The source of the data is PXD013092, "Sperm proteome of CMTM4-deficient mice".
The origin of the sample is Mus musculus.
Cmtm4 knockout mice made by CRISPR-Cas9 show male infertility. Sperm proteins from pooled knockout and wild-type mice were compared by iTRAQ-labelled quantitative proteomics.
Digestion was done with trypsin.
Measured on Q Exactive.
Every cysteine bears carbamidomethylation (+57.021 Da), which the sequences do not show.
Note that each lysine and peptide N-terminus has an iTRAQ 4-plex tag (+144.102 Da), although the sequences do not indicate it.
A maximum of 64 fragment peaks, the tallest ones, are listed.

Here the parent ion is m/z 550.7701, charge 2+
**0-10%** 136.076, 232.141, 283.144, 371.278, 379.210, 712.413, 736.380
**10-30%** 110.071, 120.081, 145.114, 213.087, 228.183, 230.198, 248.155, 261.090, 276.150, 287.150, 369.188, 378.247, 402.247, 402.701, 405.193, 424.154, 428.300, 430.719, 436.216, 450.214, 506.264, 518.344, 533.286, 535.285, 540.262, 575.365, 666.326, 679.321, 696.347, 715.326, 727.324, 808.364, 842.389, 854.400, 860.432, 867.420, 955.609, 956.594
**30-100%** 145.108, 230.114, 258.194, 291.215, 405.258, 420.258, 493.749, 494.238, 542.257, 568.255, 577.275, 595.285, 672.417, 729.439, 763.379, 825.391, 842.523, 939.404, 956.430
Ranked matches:
* MEYFRPN: secure
Molecular formula: C47[13C]3H73N12[15N]O13S | Calculated monoisotopic mass: 1099.5243 Da | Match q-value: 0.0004 | Precursor neutral mass: 1099.526 Da
Peak labels: 145.108 whole tag; 542.257 p-NH3++; 230.114 y(2); 825.391 y(6); 568.255 b(3); 808.364 y(6)-NH3; 696.347 y(5); 405.193 b(2); 436.216 b(5)++; 679.321 y(5)-NH3; 120.081 Imm-F; 276.150 b(1); 540.262 a(3); 854.400 b(5)-NH3; 248.155 a(1); 213.087 y(2)-NH3; 533.286 y(4); 369.188 y(3)-NH3; 715.326 b(4); 136.076 Imm-Y